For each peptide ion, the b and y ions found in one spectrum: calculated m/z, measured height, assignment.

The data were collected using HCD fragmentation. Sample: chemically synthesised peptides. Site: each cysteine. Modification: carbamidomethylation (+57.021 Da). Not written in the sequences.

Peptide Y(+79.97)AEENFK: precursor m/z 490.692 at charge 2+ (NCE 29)
147.11,18(y1)  294.18,23(y2)  315.07,33(b2)  369.18,2(y6++)  408.22,24(y3)  444.12,3(b3)  537.27,44(y4)  573.16,1(b4)
666.31,100(y5)  737.35,57(y6)  834.27,1(b6)

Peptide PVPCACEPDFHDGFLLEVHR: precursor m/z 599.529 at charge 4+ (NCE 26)
175.12,3(y1)  197.13,18(b2)  206.13,1(y3++)  270.65,2(y4++)  312.18,4(y2)  327.19,4(y5++)  411.25,9(y3)  457.24,6(y11+++)
525.25,2(b5)  527.93,8(y13+++)  540.29,17(y4)  543.29,2(y9++)  611.82,3(y10++)  647.97,2(y16+++)  653.37,10(y5)  685.35,10(y11++)
701.31,3(y17+++)  733.66,100(y18+++)  766.46,2(y6)  791.39,21(y13++)  814.32,2(b7)  815.33,7(b14++)  871.87,6(b15++)  913.53,1(y7)
935.93,3(y15++)  971.45,4(y16++)  1051.46,2(y17++)  1085.57,3(y9)

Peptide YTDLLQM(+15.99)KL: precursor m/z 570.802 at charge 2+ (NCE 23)
132.10,3(y1)  260.20,10(y2)  265.12,53(b2)  380.15,29(b3)  381.23,2(y6++)  407.23,14(y3)  438.75,3(y7++)  489.27,9(y8++)
493.23,19(b4)  505.25,12(b8++)  535.29,31(y4)  606.31,16(b5)  648.37,43(y5)  734.37,7(b6)  761.46,22(y6)  876.49,100(y7)
881.41,7(b7)  977.53,34(y8)  1009.50,5(b8)

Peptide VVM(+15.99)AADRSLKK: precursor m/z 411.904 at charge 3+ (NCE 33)
147.11,100(y1)  199.14,34(b2)  275.21,19(y2)  346.18,5(b3)  409.25,9(y7++)  417.22,5(b4)  444.77,37(y8++)  475.32,3(y4)
518.28,75(y9++)  567.82,25(y10++)  631.42,10(y5)  746.45,12(y6)  817.49,31(y7)  888.53,41(y8)

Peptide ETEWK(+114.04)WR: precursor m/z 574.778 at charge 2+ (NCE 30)
175.12,28(y1)  231.10,17(b2)  360.14,9(b3)  361.20,93(y2)  395.21,27(y4++)  459.73,4(y5++)  510.26,3(y6++)  603.34,100(y3)
789.42,88(y4)  918.46,58(y5)  1019.51,6(y6)

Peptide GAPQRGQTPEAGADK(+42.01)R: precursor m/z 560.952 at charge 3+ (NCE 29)
129.07,20(b2)  175.12,5(y1)  226.12,5(b3)  266.15,5(y4++)  284.15,4(b6++)  330.18,4(y6++)  345.22,59(y2)  348.18,3(b7++)
398.71,4(b8++)  443.22,97(y8++)  460.25,14(y3)  493.75,12(y9++)  511.75,12(b10++)  531.29,14(y4)  547.27,5(b11++)  567.30,14(b6)
588.31,75(y5)  659.35,85(y6)  695.36,14(b7)  728.37,11(y13++)  776.89,100(y14++)  788.39,29(y7)  796.41,48(b8)  885.44,69(y8)

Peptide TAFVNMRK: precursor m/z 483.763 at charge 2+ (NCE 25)
147.11,5(y1)  173.09,36(b2)  303.21,1(y2)  320.16,22(b3)  324.19,3(y5++)  397.72,100(y6++)  410.71,1(b7++)  419.23,3(b4)
433.24,25(y7++)  434.25,5(y3)  548.30,42(y4)  647.37,44(y5)  794.43,70(y6)  820.41,4(b7)  865.47,4(y7)

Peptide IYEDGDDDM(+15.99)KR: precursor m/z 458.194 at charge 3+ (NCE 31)
175.12,34(y1)  225.63,11(y3++)  277.15,21(b2)  303.21,7(y2)  340.66,28(y5++)  398.17,9(y6++)  426.68,74(y7++)  450.25,22(y3)
484.19,85(y8++)  548.71,84(y9++)  565.28,28(y4)  630.25,100(y10++)  680.30,29(y5)  795.33,13(y6)  852.35,48(y7)  967.38,76(y8)
1096.42,13(y9)

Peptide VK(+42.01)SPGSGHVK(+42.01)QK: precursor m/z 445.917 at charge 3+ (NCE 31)
147.11,8(y1)  270.18,35(b2)  275.17,6(y2)  341.21,6(y5++)  357.21,11(b3)  369.72,2(y6++)  396.70,4(b8++)  413.23,7(y7++)
441.74,18(y8++)  445.28,22(y3)  490.27,100(y9++)  533.79,63(y10++)  544.35,15(y4)  618.84,10(y11++)  655.34,1(b7)  681.40,7(y5)
738.43,9(y6)  792.40,6(b8)  825.46,9(y7)  882.48,22(y8)  979.53,21(y9)  1066.56,2(y10)

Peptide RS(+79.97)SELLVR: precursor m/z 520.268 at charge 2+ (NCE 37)
175.12,100(y1)  274.19,10(y2)  324.11,12(b2)  387.27,11(y3)  500.36,25(y4)  540.18,8(b4)  629.40,10(y5)  653.27,17(b5)
716.43,37(y6)  766.35,12(b6)  865.42,3(b7)

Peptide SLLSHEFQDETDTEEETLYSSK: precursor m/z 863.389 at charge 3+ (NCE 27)
147.11,8(y1)  201.12,26(b2)  234.14,20(y2)  314.21,9(b3)  321.18,67(y3)  471.74,4(b8++)  484.24,69(y4)  529.25,23(b9++)
593.77,17(b10++)  597.32,29(y5)  644.30,10(b11++)  667.34,17(b6)  698.37,39(y6)  701.81,9(b12++)  752.33,30(b13++)  814.41,35(b7)
827.41,49(y7)  881.38,9(b15++)  942.47,48(b8)  956.46,100(y8)  996.42,5(b17++)  1057.49,32(b9)  1085.50,62(y9)  1137.98,8(y19++)
1186.55,92(y10)  1194.52,7(y20++)  1287.59,14(b11)  1301.57,40(y11)  1402.62,45(y12)  1503.66,6(b13)  1632.70,5(b14)  1646.69,6(y14)